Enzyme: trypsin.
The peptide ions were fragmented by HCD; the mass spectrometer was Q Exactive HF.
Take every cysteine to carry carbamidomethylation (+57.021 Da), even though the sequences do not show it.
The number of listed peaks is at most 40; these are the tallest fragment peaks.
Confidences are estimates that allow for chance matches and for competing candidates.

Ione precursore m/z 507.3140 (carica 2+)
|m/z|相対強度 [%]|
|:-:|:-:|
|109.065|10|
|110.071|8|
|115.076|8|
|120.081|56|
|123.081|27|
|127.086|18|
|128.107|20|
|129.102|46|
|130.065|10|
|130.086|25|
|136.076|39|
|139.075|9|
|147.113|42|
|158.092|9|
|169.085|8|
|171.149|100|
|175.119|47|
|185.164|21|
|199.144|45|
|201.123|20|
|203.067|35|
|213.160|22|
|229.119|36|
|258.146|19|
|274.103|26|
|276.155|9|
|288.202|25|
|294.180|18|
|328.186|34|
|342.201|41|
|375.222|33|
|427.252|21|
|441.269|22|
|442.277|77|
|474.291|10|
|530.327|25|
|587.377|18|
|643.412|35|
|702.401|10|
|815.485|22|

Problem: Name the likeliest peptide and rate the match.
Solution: VVIDLVVEK
Estimated confidence: very strong

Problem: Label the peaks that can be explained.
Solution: 129.10 y1-H2O, 130.09 y1-NH3, 147.11 y1, 171.15 a2, 199.14 b2, 258.15 y2-H2O, 276.16 y2, 328.19 int VID, 342.20 int IDL, 375.22 y3, 427.25 b4, 441.27 int VIDL, 474.29 y4, 587.38 y5, 702.40 y6, 815.49 y7

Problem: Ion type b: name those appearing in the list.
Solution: b2 and b4.

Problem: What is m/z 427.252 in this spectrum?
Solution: You are looking at b4 at m/z 427.252, which corresponds to the first 4 residues (VVID), charge 1+.